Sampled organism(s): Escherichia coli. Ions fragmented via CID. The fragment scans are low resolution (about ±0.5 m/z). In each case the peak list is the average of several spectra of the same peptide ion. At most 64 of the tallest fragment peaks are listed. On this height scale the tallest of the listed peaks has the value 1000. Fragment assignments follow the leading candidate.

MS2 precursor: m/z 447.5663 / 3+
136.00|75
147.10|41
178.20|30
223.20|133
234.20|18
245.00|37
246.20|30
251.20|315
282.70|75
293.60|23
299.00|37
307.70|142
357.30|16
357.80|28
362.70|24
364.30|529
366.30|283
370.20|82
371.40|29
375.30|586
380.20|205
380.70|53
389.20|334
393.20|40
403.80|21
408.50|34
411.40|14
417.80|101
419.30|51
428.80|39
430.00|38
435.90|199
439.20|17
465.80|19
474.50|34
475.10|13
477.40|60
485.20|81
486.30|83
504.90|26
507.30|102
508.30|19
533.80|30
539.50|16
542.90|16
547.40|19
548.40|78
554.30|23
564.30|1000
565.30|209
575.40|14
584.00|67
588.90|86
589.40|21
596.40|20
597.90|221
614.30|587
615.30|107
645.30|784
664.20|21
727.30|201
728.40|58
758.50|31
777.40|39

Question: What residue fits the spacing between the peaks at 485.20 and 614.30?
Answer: A gap of 129.10 fits glutamate (E), residue mass 129.04.

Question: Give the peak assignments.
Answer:
147.10 y1
393.20 y3
507.30 y4
564.30 y5
282.70 y5^2
727.30 y6
364.30 y6^2
428.80 y7^2
486.30 y8^2
370.20 b3
485.20 b4
614.30 b5
307.70 b5^2
777.40 b6
389.20 b6^2
417.80 b7^2
548.40 b9^2
375.30 y3-H2O
380.20 b6-H2O^2
588.90 b10-H2O^2
597.90 b10^2 or y10-H2O^2
136.00 immonium Y
371.40 b3 M+1
508.30 y4 M+1
565.30 y5 M+1
615.30 b5 M+1
728.40 y6 M+1

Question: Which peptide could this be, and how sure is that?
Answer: KQIDEYGNFVK [0.99]

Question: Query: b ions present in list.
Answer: b3, b4, b5, b6, b7 and b9.